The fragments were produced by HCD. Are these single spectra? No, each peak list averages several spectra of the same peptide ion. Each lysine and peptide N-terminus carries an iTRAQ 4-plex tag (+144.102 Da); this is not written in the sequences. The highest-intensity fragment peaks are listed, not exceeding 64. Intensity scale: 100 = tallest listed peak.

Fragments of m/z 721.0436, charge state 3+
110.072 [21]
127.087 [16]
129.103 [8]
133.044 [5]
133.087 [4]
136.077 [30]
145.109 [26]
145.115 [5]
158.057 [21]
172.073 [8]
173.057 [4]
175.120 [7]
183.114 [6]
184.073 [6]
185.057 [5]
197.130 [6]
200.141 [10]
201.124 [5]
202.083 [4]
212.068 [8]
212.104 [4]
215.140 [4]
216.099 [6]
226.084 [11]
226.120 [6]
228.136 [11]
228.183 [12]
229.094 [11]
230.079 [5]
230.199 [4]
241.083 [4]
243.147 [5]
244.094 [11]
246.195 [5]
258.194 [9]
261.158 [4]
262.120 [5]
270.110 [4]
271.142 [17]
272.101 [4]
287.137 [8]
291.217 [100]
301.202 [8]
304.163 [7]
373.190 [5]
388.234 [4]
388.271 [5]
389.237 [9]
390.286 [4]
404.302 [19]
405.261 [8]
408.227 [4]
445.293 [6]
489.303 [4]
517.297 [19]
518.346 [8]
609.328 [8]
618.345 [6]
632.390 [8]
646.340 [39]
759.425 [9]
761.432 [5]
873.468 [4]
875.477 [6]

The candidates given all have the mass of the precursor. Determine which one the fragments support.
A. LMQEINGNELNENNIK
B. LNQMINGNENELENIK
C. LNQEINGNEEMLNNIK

A. Count of matched b and y ions: 12 for A, 4 for B and 5 for C.

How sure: confident
Assignments: tag ion = 145.11 | a1 = 230.20 | b1 = 258.19 | y1 = 291.22 | b2 = 389.24 | y2 = 404.30 | a3 = 489.30 | b3 = 517.30 | y3 = 518.35 | a4 = 618.35 | y4 = 632.39 | b4 = 646.34 | b5 = 759.43 | y5 = 761.43 | b6 = 873.47 | y6 = 875.48